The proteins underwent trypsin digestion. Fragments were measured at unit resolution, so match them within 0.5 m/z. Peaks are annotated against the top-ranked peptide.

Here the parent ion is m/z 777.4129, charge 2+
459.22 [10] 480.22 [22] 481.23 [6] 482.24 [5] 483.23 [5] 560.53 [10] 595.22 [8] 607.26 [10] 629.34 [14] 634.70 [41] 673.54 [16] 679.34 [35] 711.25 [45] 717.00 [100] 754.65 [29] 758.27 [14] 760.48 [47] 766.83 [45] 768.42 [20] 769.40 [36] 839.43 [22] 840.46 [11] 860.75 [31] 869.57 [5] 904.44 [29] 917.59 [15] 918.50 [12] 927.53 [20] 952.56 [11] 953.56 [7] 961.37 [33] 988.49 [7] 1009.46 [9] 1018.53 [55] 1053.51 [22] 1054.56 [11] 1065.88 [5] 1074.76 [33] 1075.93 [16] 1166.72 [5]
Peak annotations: {"711.25": "y6", "839.43": "y7", "952.56": "y8", "1053.51": "y9", "1166.72": "y10", "634.70": "y11^2+", "483.23": "b5-H2O", "927.53": "b9-NH3", "768.42": "parent-H2O^2+", "769.40": "parent-NH3^2+", "840.46": "y7 M+1", "953.56": "y8 M+1"}
Sequence: NGDTITIKTQSTFK, probability 99%
Molecular formula: C67H112N18O24
Calculated monoisotopic mass: 1552.8097 Da
Intensity explained: 28%
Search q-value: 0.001
Stretches of unproven order: N1-D3, T9-K14